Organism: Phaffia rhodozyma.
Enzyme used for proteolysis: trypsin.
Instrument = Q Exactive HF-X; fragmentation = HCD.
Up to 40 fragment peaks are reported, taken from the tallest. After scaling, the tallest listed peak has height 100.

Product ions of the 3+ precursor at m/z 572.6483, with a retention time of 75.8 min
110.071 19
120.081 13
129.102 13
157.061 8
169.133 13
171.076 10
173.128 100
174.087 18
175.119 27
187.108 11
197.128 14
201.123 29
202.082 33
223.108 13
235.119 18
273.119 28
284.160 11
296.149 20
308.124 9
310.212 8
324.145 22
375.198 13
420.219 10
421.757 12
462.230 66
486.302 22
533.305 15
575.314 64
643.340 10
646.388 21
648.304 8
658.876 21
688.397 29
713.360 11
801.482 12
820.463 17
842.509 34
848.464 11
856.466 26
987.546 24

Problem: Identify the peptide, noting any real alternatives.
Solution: NSAITK[GG]GELLLSAER 99%

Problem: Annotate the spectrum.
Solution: a2 174.09; y1 175.12; b2 202.08; y4-NH3^2 223.11; b3 273.12; y3 375.20; y4 462.23; y5 575.31; y6 688.40; y7 801.48; y9 987.55

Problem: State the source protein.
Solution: Regulator of G protein signalling superfamily (A0A0F7SGX8), residues 238 to 252.

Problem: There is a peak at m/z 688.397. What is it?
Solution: Ion y6 is the peak at m/z 688.397: the last 6 residues (LLSAER), charge 1+.